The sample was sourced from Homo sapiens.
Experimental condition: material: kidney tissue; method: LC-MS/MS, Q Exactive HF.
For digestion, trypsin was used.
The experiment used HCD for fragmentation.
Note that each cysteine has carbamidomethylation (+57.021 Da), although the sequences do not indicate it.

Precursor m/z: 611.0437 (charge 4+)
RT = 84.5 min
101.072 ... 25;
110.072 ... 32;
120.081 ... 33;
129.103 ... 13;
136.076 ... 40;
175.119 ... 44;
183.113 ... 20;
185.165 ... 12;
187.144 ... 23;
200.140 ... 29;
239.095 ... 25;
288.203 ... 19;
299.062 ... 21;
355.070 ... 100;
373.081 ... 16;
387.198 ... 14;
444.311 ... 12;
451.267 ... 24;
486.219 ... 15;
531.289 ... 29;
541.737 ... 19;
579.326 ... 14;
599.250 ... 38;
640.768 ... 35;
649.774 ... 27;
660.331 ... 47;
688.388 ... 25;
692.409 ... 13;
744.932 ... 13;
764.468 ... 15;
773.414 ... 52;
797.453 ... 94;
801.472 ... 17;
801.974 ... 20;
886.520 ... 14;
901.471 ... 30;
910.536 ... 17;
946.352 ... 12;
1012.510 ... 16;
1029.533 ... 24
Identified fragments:
mz,ion
175.12,y1
288.20,y2
531.29,y4
660.33,y5
773.41,y6
901.47,y7
1029.53,y8
541.74,b9++
599.25,b10++
649.77,b11++
1012.51,y8-NH3
640.77,b11-H2O++
486.22,internal LENE
101.07,imm. Q
110.07,imm. H
136.08,imm. Y
Best match: HNHDLSSYQDTIQQLENELR via the M+1 peak
P(correct): 90%
Share of listed intensity explained: 45%
Protein: Neurofilament medium polypeptide (NEFM, P07197)
Residues: 352-371
Precursor neutral mass: 2440.146 Da (M+1 peak)
Residues whose order the peaks leave open: H1-Q9, N17-E18